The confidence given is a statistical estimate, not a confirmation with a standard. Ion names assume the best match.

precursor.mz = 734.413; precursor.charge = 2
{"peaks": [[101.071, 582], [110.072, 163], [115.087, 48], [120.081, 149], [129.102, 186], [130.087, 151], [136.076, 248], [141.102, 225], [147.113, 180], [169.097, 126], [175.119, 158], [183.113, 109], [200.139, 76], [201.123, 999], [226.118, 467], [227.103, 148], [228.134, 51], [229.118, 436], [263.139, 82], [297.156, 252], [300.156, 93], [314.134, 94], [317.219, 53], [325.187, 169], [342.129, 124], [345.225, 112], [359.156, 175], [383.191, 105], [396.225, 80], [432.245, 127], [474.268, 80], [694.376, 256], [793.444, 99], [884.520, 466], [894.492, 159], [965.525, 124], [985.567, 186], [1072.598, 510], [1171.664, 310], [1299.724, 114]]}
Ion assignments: 175.119 is y1 +R, 345.225 is y3 +IG, 474.268 is y4 +E, 884.520 is y8, 985.567 is y9 +T, 1072.598 is y10 +S, 1171.664 is y11 +V, 1299.724 is y12 +Q, 169.097 is b2 +AP, 297.156 is b3 +Q, 396.225 is b4 +V, 141.102 is a2, 300.156 is TPT internal, 325.187 is PQV internal, 101.071 is imm(Q)
Ranking:
- APQVSTPTLVEIGR, probability 99%
Modifications: none; Elemental formula: C64H110N18O21; Intensity explained: 42%; Taxon: Equus caballus; Neutral mass: 1466.811 Da; Order taken from the database: A1-P2, P7-V10, I12-G13

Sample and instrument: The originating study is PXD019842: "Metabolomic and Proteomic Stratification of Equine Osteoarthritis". The sample was prepared from Equus caballus. Conditions of this sample: material: synovial fluid; extract: ProteoMiner depleted. Proteins were proteolysed with trypsin. Acquired on Q Exactive.